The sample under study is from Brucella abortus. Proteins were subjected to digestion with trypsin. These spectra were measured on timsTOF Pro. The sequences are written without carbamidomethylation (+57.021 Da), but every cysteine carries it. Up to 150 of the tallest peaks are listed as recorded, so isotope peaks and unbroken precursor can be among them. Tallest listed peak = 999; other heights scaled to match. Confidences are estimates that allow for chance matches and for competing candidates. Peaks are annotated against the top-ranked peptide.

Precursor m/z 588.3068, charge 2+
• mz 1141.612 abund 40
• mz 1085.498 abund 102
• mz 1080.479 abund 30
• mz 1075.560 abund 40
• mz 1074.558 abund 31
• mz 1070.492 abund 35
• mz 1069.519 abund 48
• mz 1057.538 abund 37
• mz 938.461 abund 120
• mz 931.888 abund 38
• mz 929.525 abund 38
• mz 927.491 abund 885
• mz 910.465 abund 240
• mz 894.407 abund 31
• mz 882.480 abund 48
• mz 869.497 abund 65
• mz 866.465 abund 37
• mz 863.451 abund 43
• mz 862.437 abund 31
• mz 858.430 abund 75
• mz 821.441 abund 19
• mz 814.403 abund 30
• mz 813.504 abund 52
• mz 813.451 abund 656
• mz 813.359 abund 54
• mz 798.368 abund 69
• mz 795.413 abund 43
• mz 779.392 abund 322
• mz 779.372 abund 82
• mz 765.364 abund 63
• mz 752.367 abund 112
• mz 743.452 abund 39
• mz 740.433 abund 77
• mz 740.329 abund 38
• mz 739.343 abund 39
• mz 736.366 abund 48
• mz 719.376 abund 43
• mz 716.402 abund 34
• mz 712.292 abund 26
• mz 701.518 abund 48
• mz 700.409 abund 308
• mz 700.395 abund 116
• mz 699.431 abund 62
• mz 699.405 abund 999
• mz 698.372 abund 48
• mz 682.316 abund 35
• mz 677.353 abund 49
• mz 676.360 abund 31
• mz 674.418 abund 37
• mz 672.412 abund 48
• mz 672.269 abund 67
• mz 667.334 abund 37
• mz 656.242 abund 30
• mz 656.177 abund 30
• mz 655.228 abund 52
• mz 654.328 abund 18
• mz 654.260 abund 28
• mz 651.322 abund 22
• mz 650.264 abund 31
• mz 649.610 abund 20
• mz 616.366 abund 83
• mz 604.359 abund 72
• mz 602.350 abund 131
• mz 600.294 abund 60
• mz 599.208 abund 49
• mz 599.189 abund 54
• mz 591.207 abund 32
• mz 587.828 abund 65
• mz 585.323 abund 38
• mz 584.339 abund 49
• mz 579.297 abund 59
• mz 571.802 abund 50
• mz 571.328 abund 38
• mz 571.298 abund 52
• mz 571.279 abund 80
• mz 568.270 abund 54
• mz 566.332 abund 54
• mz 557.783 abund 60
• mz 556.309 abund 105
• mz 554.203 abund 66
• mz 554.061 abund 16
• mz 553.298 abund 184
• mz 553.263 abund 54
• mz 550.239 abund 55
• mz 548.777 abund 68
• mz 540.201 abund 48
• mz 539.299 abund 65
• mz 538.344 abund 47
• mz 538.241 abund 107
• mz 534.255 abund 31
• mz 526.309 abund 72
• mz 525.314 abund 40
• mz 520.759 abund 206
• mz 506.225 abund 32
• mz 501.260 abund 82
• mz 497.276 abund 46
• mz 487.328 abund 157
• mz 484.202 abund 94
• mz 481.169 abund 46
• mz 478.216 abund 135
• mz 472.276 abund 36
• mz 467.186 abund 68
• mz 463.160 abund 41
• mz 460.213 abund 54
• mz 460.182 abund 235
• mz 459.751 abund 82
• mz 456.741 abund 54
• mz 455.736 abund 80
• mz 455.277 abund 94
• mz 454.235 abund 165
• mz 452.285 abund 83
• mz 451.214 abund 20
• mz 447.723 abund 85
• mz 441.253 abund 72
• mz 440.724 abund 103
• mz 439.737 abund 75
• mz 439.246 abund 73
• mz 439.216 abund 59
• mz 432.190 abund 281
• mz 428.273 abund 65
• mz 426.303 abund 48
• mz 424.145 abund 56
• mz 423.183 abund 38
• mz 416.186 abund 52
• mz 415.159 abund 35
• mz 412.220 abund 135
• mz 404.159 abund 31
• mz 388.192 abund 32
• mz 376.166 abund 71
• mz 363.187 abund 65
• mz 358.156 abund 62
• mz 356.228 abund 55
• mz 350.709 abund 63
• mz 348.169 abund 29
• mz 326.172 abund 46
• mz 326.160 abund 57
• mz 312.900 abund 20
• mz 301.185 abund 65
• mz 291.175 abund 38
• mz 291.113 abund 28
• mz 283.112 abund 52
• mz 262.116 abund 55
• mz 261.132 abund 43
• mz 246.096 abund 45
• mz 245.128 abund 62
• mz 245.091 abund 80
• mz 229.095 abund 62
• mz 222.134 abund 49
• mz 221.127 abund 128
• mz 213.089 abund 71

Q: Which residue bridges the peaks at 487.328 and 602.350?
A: A gap of 115.022 fits aspartate (D), residue mass 115.027.

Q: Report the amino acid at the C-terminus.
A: Lysine, symbol K.

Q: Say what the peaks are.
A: 487.328: y4, 602.350: y5 +D, 699.405: y6 +P, 813.451: y7 +N, 927.491: y8 +N, 1074.558: y9 +F, 356.228: y3-H2O, 584.339: y5-H2O, 585.323: y5-NH3, 910.465: y8-NH3, 455.736: y8-NH3(2+), 1057.538: y9-NH3, 460.182: b4-NH3, 672.269: b6-NH3, 221.127: a2, 579.297: prec-H2O(2+), 326.172: internal-PDL, 553.298: internal-PDLQV, 700.409: y6 isotope, 1075.560: y9 isotope

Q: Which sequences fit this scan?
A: {"TFNNPDLQVK": "confident"}